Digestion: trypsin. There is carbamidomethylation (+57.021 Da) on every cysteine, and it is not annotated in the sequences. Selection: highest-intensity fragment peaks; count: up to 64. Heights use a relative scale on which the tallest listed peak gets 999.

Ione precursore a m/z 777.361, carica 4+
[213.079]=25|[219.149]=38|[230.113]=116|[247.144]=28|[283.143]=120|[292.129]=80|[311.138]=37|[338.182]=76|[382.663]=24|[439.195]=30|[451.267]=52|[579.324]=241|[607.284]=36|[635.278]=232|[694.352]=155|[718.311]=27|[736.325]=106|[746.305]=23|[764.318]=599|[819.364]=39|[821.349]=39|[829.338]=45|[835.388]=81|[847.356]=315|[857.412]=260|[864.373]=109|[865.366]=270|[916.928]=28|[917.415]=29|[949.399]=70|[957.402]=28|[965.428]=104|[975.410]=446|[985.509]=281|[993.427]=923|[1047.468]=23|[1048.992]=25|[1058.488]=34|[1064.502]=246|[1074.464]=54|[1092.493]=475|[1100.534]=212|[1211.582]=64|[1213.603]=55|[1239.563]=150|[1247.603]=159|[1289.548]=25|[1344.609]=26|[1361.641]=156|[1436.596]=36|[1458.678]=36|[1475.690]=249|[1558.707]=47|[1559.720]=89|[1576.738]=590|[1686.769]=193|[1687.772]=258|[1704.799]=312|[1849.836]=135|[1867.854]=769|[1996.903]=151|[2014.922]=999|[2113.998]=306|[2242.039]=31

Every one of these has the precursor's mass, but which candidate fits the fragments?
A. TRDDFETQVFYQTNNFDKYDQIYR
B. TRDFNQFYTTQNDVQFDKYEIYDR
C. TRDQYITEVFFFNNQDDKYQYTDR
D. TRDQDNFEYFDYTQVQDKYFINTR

Answer: A
b and y ions matched in the spectrum: 23 for A, 3 for B, 0 for C and 1 for D.

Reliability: firm, 98%
Identified fragments: 219.149 -> internal VF-CO | 230.113 -> internal TQ | 247.144 -> internal VF | 283.143 -> internal FY-CO | 292.129 -> internal YQ | 311.138 -> internal FY | 338.182 -> y2 | 382.663 -> b6(2+) | 439.195 -> internal FYQ | 451.267 -> y3 | 579.324 -> y4 | 607.284 -> a5 | 635.278 -> b5 | 694.352 -> y5 | 736.325 -> a6 | 746.305 -> b6-H2O | 764.318 -> b6 | 847.356 -> b7-H2O | 857.412 -> y6 | 865.366 -> b7 | 965.428 -> a8 | 975.410 -> b8-H2O | 985.509 -> y7 | 993.427 -> b8 | 1048.992 -> y16-NH3(2+) | 1064.502 -> a9 | 1092.493 -> b9 | 1100.534 -> y8 | 1239.563 -> b10 | 1247.603 -> y9 | 1344.609 -> y10-NH3 | 1361.641 -> y10 | 1475.690 -> y11 | 1559.720 -> y12-NH3 | 1576.738 -> y12 | 1687.772 -> y13-NH3 | 1704.799 -> y13 | 1849.836 -> y14-H2O | 1867.854 -> y14 | 1996.903 -> y15-H2O | 2014.922 -> y15 | 2113.998 -> y16 | 2242.039 -> y17